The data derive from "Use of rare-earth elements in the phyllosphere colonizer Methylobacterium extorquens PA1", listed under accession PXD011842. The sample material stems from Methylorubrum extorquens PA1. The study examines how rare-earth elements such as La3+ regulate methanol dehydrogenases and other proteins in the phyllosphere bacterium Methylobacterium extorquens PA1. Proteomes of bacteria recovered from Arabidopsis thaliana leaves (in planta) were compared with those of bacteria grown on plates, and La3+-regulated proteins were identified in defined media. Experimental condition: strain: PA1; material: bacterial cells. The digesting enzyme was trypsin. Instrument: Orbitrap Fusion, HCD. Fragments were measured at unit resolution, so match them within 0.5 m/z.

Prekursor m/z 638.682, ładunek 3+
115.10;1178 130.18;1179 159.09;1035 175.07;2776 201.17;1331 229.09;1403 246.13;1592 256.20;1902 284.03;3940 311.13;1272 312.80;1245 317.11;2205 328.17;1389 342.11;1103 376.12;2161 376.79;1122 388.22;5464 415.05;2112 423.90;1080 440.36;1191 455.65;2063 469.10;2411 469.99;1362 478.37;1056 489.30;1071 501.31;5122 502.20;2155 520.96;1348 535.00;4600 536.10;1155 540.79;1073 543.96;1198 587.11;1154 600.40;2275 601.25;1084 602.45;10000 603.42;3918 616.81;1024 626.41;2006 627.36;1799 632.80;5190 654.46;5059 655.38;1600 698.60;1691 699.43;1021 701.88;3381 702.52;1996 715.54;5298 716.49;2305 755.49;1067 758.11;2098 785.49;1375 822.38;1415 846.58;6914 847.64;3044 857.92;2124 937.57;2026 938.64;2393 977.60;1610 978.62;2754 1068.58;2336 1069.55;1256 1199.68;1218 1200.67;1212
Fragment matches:
- 159.09: imm(W)
- 175.07: y1
- 229.09: y2-NH3
- 246.13: y2
- 317.11: y3
- 388.22: y4
- 423.90: y8++
- 489.30: y9++
- 501.31: y5
- 502.20: y5 M+1
- 535.00: b9++
- 600.40: b10++
- 602.45: y6
- 603.42: y6 M+1
- 626.41: a6
- 632.80: parent-H2O+++
- 654.46: b6
- 655.38: b6 M+1
- 715.54: y7
- 716.49: y7 M+1
- 846.58: y8
- 847.64: y8 M+1
- 937.57: b8
- 977.60: y9
- 1068.58: b9
- 1069.55: b9 M+1
- 1199.68: b10
Candidates, best first:
1. GRVPMLPWMMLTLAAAR: 99%
Modifications: none
Calculated monoisotopic mass: 1913.0202 Da
Explained intensity: 58%
Backbone bonds with an ion: 10 of 16
From protein: CoA ester lyase (BK022_19255, A0A1S1P2F1)
Species: Methylorubrum extorquens
Residues the ladder does not order: G1-L6, P7-W8